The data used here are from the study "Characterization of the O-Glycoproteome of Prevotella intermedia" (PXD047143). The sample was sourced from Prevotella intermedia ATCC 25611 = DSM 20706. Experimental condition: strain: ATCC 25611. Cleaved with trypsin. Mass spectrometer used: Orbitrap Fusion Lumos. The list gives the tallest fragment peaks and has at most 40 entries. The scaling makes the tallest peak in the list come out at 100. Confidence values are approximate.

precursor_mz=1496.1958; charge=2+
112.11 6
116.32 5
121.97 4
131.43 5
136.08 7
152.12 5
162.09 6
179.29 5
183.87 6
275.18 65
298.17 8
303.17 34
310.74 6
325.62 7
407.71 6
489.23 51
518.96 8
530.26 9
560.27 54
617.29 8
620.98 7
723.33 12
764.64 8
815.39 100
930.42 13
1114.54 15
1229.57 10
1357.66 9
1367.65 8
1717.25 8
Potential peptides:
  (+26)-YIADAYSGFTYDQLKDALDPTSGYYK | 0.40
Measured neutral mass: 2990.377 Da
Fragment assignments:
y(4)	530.26
y(5)	617.29
y(7)	815.39
y(8)	930.42
y(10)	1114.54
y(11)	1229.57
y(12)	1357.66
b(2)	303.17
b(4)	489.23
b(5)	560.27
b(6)	723.33
a(1)	162.09
a(2)	275.18
immonium Y	136.08